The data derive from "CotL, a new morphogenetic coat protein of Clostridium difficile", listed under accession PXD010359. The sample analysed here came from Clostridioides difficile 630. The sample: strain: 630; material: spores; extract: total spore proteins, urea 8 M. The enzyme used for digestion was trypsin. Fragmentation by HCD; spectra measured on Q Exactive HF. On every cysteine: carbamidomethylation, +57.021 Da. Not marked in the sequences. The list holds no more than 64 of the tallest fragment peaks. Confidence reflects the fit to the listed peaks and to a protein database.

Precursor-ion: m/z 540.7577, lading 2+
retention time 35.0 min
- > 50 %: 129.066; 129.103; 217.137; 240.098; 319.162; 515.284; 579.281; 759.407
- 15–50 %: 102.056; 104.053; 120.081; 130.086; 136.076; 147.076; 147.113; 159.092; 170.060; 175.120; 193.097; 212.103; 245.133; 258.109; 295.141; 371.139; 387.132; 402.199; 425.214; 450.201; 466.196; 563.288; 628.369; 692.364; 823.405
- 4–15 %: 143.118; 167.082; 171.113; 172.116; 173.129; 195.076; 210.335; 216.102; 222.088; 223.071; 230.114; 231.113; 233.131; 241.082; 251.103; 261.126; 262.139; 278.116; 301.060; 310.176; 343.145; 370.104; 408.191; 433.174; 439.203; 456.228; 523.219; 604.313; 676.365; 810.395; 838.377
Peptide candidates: {"EQMILM[+15.9949]GDK": "90%", "EQM[+15.9949]ILMGDK": "5%"}
Too few site-determining ions to place the modification firmly.
Molecular formula: C44H77N11O16S2; Theoretical neutral mass: 1079.4991 Da; Precursor mass error: +1.6 ppm; Intensity explained: 54%; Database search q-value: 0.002; From protein: Biotin carboxylase (accC, Q187P8); Species: Clostridioides difficile
Annotation for the leading candidate:
102.056 a1
104.053 immonium M
129.103 y1-H2O
130.086 y1-NH3
147.113 y1
230.114 a2
240.098 b2-H2O
241.082 b2-NH3
258.109 b2
262.139 y2
319.162 y3
371.139 b3-H2O
402.199 y4-CH4SO
433.174 internal-LM[+15.9949]GD
466.196 y4
515.284 y5-CH4SO
579.281 y5
628.369 y6-CH4SO
692.364 y6
759.407 y7-CH4SO
823.405 y7